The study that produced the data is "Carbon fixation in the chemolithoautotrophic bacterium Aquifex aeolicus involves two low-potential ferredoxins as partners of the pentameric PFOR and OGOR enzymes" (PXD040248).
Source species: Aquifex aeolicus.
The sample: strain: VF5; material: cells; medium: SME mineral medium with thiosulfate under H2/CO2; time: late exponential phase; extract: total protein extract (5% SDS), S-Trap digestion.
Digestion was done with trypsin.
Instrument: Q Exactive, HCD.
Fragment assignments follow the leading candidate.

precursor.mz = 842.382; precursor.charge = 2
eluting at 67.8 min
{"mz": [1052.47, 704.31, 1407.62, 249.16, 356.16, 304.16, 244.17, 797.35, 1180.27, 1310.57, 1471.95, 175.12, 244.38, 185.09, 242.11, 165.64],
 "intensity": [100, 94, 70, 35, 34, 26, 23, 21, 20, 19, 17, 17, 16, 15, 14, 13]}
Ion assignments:
  175.12 y1+
  304.16 y2+
  1052.47 y9+
  1310.57 y12+
  1407.62 y13+
  704.31 y13++
  249.16 a2+
  185.09 int(PS)
  242.11 int(PSG)
  356.16 int(PSGN)
Plausible peptides:
1. IYPSGNPSAYSQDER, 90%
Intensity explained: 79%
From protein: Outer membrane protein c (oprC, O66812)
Residues: 193-207
Neutral mass: 1682.749 Da
Cleavage: one end was not made by the enzyme
Order not fixed by the main ion series: I1-Y2, S4-N6, P7-D13